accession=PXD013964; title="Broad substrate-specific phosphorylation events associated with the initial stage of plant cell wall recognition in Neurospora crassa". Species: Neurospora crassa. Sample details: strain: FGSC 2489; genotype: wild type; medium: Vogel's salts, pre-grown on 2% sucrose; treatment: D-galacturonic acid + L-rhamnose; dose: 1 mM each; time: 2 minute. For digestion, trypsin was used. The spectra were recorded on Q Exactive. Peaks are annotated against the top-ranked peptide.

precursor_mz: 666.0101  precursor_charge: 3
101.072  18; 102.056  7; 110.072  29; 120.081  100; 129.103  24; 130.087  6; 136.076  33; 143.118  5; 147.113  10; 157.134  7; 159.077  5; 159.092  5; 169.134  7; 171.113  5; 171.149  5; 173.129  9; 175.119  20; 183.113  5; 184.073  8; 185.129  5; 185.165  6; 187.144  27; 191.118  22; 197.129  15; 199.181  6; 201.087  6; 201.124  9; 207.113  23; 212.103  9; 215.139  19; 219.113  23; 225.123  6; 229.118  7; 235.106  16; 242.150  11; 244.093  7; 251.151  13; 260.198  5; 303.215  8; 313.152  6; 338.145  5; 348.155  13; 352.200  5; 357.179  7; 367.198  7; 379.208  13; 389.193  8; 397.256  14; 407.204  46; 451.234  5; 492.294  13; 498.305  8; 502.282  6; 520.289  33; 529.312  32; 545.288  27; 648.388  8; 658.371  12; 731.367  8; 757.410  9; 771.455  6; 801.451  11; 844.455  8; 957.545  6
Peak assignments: 175.12 = y1 +R, 303.22 = y2 +K, 529.31 = y4 +PE, 731.37 = y6 +SD, 844.46 = y7 +L, 957.55 = y8 +I, 219.11 = b2 +FA, 348.16 = b3 +E, 357.18 = y6-H2O++, 191.12 = a2, 101.07 = imm(Q), 102.06 = imm(E), 120.08 = imm(F), 136.08 = imm(Y)
Top hit: FAEIQSAYEILSDPEKR
Probability correct: 90%
Other contenders: none
Chemical formula: C89H138N22O30
Monoisotopic mass: 1994.9949 Da
Precursor error: +6.8 ppm
Bonds covered: 8 of 16
From protein: DnaJ homolog 1, mitochondrial (NCU05196, V5IP41)
Protein positions: 121-137
Organism: Neurospora crassa